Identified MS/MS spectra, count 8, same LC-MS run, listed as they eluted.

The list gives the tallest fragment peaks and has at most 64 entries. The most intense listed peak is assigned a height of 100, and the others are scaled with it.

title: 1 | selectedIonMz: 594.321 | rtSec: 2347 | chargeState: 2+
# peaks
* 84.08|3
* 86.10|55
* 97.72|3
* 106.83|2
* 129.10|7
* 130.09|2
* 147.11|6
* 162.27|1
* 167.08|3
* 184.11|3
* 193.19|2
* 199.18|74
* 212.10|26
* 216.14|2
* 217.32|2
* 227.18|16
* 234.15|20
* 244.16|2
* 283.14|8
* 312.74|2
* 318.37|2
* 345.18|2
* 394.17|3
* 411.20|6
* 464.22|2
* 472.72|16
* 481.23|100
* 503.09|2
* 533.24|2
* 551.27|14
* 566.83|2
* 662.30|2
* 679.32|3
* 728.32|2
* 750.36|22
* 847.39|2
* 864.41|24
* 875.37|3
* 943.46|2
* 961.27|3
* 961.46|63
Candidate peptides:
1. LIPNAQSTESK: 0.99
Modifications: none
Elemental formula: C50H86N14O19
Matched intensity: 93%
Protein's organism: Nematostella vectensis
Order taken from the database: S7-E9
What each peak is: [(147.11, "y1"), (234.15, "y2"), (551.27, "y5"), (679.32, "y6"), (750.36, "y7"), (864.41, "y8"), (961.46, "y9"), (481.23, "y9 2+"), (227.18, "b2"), (129.10, "y1-H2O"), (130.09, "y1-NH3"), (216.14, "y2-H2O"), (345.18, "y3-H2O"), (662.30, "y6-NH3"), (847.39, "y8-NH3"), (472.72, "y9-NH3 2+"), (199.18, "a2"), (184.11, "internal-PN-CO"), (212.10, "internal-PN"), (283.14, "internal-PNA"), (411.20, "internal-PNAQ"), (84.08, "imm(K-NH3)"), (86.10, "imm(L/I)")]

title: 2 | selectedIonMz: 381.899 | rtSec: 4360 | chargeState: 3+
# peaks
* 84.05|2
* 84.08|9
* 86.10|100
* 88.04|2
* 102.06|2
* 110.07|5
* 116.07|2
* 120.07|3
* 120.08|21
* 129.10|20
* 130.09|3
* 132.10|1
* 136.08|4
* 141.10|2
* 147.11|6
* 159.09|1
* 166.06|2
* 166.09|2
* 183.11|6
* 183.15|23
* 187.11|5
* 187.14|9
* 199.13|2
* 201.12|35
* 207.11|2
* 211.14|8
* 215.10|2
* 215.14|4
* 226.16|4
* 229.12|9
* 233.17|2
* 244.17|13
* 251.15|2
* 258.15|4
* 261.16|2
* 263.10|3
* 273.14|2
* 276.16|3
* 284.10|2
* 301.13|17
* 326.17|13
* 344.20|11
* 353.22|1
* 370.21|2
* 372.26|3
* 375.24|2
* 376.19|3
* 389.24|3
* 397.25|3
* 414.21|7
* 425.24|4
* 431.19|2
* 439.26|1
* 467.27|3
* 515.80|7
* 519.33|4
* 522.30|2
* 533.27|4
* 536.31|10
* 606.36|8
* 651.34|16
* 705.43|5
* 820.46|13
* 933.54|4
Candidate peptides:
1. IPLDVSFKPK: 0.99
Modifications: none
Elemental formula: C55H90N12O14
Matched intensity: 71%
Protein's organism: Nematostella vectensis
Order taken from the database: none
What each peak is: [(147.11, "y1"), (244.17, "y2"), (372.26, "y3"), (519.33, "y4"), (606.36, "y5"), (705.43, "y6"), (353.22, "y6 2+"), (820.46, "y7"), (933.54, "y8"), (467.27, "y8 2+"), (515.80, "y9 2+"), (344.20, "y9 3+"), (211.14, "b2"), (439.26, "b4"), (129.10, "y1-H2O"), (130.09, "y1-NH3"), (226.16, "y2-H2O"), (183.15, "a2"), (187.11, "internal-VS"), (201.12, "internal-LD-CO"), (215.10, "internal-DV"), (229.12, "internal-LD"), (326.17, "internal-PLD"), (425.24, "internal-PLDV"), (84.08, "imm(K-NH3)"), (86.10, "imm(L/I)"), (88.04, "imm(D)"), (120.08, "imm(F)")]

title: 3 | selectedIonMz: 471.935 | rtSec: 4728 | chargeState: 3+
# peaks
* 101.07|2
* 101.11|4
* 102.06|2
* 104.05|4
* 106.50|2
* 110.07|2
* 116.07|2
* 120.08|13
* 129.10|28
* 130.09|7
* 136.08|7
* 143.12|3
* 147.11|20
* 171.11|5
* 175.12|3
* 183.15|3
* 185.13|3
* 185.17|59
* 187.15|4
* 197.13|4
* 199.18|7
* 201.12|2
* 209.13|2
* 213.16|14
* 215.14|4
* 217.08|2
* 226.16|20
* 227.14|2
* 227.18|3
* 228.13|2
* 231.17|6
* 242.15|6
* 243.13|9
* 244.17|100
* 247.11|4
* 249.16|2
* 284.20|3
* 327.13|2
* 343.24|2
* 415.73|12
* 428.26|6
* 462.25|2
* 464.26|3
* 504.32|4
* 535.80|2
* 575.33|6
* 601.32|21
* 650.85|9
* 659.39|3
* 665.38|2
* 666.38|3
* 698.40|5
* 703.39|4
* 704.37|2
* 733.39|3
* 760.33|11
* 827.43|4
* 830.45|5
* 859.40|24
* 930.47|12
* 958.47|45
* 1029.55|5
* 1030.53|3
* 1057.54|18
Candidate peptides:
1. IVMELRDDVVPK: 0.99
Modifications: none
Elemental formula: C62H108N16O19S
Matched intensity: 53%
Protein's organism: Nematostella vectensis
Order taken from the database: E4-V9
What each peak is: [(147.11, "y1"), (244.17, "y2"), (343.24, "y3"), (535.80, "y9 2+"), (601.32, "y10 2+"), (650.85, "y11 2+"), (213.16, "b2"), (129.10, "y1-H2O"), (130.09, "y1-NH3"), (226.16, "y2-H2O"), (227.14, "y2-NH3"), (185.17, "a2"), (197.13, "internal-VP"), (215.14, "internal-EL-CO"), (243.13, "internal-EL"), (101.11, "imm(K)"), (102.06, "imm(E)"), (104.05, "imm(M)")]

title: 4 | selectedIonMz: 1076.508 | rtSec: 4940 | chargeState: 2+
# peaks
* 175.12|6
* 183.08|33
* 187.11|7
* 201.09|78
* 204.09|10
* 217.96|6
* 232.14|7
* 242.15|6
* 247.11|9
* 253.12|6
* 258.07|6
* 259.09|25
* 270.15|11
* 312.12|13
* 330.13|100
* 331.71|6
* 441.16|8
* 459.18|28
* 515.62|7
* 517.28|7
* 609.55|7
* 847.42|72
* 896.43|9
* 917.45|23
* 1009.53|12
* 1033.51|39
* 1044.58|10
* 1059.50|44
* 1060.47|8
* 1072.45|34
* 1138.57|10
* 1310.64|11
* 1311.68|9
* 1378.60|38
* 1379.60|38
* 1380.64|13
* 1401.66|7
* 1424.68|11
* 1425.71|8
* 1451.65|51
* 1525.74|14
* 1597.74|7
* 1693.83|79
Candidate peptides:
1. (+42.01)-SAEEPATNATELSEEEKFK: 0.99
Modifications: acetylation on the N-terminus
Elemental formula: C91H142N22O38
Matched intensity: 55%
Protein's organism: Nematostella vectensis
Order taken from the database: S1-A2, P5-A6, A9-T10, S13-K19
What each peak is: [(896.43, "y7"), (1009.53, "y8"), (1138.57, "y9"), (1310.64, "y11"), (1424.68, "y12"), (1525.74, "y13"), (1693.83, "y15"), (847.42, "y15 2+"), (201.09, "b2"), (330.13, "b3"), (459.18, "b4"), (183.08, "b2-H2O"), (312.12, "b3-H2O"), (441.16, "b4-H2O"), (259.09, "internal-EE"), (270.15, "internal-PAT")]

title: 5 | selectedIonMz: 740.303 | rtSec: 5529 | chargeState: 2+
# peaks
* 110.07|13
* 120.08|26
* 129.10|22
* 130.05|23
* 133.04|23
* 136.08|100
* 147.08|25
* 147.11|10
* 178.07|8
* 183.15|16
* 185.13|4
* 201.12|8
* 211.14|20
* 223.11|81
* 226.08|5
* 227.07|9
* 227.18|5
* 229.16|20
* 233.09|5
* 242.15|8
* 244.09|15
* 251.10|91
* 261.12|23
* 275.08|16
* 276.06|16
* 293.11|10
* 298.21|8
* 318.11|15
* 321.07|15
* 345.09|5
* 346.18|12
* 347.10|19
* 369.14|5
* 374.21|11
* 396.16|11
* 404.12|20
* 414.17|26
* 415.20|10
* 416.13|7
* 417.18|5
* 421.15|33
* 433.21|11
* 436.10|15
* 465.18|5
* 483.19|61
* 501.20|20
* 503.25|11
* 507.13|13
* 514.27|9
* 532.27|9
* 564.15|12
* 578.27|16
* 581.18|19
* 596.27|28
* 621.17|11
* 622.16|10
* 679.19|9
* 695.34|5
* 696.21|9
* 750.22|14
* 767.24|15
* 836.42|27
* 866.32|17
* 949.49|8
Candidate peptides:
1. SYYSIVADC(+57.02)C(+57.02)NQ: 0.99
Modifications: carbamidomethylation on C9 and carbamidomethylation on C10
Elemental formula: C61H90N16O23S2
Matched intensity: 66%
Order taken from the database: S1-Y2
What each peak is: [(147.08, "y1"), (261.12, "y2"), (421.15, "y3"), (581.18, "y4"), (696.21, "y5"), (767.24, "y6"), (866.32, "y7"), (251.10, "b2"), (414.17, "b3"), (501.20, "b4"), (130.05, "y1-NH3"), (244.09, "y2-NH3"), (564.15, "y4-NH3"), (679.19, "y5-NH3"), (750.22, "y6-NH3"), (233.09, "b2-H2O"), (396.16, "b3-H2O"), (483.19, "b4-H2O"), (596.27, "b5-H2O"), (695.34, "b6-H2O"), (223.11, "a2"), (201.12, "internal-SI"), (275.08, "internal-C(+57.02)N"), (276.06, "internal-DC(+57.02)"), (321.07, "internal-C(+57.02)C(+57.02)"), (347.10, "internal-ADC(+57.02)"), (436.10, "internal-DC(+57.02)C(+57.02)"), (507.13, "internal-ADC(+57.02)C(+57.02)"), (133.04, "imm(C(cam))"), (136.08, "imm(Y)")]

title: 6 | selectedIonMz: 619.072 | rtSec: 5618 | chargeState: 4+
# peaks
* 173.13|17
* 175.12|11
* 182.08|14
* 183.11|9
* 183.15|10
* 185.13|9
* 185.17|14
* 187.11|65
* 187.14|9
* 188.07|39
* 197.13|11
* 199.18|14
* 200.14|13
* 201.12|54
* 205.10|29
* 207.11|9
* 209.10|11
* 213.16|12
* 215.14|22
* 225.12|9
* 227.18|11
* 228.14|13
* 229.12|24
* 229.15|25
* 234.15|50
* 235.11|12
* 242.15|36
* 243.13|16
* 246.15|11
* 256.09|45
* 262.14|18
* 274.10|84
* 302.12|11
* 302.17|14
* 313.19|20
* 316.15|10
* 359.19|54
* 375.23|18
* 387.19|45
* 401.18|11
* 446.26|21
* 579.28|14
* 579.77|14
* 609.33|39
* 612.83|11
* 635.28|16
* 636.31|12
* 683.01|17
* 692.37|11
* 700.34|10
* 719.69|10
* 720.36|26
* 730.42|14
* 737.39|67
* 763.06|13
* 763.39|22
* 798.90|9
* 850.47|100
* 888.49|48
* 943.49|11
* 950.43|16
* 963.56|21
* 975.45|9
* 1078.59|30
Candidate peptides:
1. SVLQALQHAEGDAHQPVIMVDSK: 0.90
Modifications: none
Elemental formula: C106H173N31O35S
Matched intensity: 18%
Protein's organism: Nematostella vectensis
Order taken from the database: S1-V2, L3-D12, A13-Q15, P16-V17, M19-D21, S22-K23
What each peak is: [(234.15, "y2"), (579.28, "y5"), (692.37, "y6"), (888.49, "y8"), (612.83, "y11 2+"), (763.06, "y21 3+"), (187.11, "b2"), (720.36, "b14-H2O 2+"), (763.39, "y21 3+ isotope")]

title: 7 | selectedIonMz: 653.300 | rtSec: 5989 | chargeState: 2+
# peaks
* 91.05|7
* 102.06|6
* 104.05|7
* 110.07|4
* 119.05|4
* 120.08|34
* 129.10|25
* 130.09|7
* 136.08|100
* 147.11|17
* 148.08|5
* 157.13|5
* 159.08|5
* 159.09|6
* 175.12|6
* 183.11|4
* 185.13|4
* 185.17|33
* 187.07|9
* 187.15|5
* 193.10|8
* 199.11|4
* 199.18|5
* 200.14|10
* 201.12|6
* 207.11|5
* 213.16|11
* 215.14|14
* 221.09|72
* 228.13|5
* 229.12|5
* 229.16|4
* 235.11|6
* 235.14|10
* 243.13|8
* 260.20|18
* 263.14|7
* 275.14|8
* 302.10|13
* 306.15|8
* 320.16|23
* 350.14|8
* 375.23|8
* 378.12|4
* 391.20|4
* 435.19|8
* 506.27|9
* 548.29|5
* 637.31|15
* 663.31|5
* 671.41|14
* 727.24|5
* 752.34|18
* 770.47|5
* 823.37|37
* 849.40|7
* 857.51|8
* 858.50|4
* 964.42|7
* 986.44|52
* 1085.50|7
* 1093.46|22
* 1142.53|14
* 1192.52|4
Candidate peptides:
1. YGVYADMMDLK: 0.99
Modifications: none
Elemental formula: C58H88N12O18S2
Matched intensity: 62%
Protein's organism: Nematostella vectensis
Order taken from the database: none
What each peak is: [(147.11, "y1"), (260.20, "y2"), (375.23, "y3"), (506.27, "y4"), (637.31, "y5"), (752.34, "y6"), (823.37, "y7"), (986.44, "y8"), (1085.50, "y9"), (1142.53, "y10"), (221.09, "b2"), (320.16, "b3"), (129.10, "y1-H2O"), (130.09, "y1-NH3"), (193.10, "a2"), (159.08, "internal-AD-CO"), (187.07, "internal-AD"), (201.12, "internal-DL-CO"), (207.11, "internal-YA-CO"), (229.12, "internal-DL"), (235.11, "internal-YA"), (235.14, "internal-VY-CO"), (263.14, "internal-VY"), (350.14, "internal-YAD"), (378.12, "internal-DMM"), (391.20, "internal-GVYA"), (104.05, "imm(M)"), (136.08, "imm(Y)")]

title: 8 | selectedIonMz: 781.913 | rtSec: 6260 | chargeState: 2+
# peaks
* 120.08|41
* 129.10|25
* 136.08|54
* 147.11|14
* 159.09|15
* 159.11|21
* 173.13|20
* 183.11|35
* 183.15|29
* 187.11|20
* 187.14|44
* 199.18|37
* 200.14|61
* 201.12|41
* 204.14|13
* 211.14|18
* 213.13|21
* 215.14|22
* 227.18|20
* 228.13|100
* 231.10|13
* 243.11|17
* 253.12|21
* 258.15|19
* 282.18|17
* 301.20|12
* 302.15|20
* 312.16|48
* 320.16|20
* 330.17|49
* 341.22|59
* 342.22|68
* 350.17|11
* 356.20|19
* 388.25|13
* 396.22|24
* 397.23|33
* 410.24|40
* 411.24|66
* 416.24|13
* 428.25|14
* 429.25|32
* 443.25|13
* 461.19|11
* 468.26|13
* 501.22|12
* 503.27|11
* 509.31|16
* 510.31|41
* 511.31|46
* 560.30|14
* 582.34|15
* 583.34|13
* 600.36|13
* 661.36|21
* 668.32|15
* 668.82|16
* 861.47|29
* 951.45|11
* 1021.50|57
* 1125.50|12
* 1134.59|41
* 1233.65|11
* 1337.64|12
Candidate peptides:
1. VTEVLC(+57.02)SLTGDLAGK: 0.99
Modifications: carbamidomethylation on C6
Elemental formula: C66H115N17O24S
Matched intensity: 28%
Order taken from the database: V1-T2, S7-L8, G10-D11, L12-A13
What each peak is: [(147.11, "y1"), (204.14, "y2"), (388.25, "y4"), (560.30, "y6"), (661.36, "y7"), (861.47, "y9"), (1021.50, "y10"), (1134.59, "y11"), (1233.65, "y12"), (201.12, "b2"), (330.17, "b3"), (129.10, "y1-H2O"), (187.11, "y2-NH3"), (258.15, "y3-NH3"), (183.11, "b2-H2O"), (312.16, "b3-H2O"), (173.13, "a2"), (443.25, "internal-TEVL")]

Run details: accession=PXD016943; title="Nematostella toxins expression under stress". Species: Nematostella vectensis. The sample: material: whole polyps (3 females pooled); strain: North Carolina population; treatment: control (20 °C, normal conditions). Peptides were produced with trypsin as the protease. How were the spectra acquired? On Q Exactive, using HCD.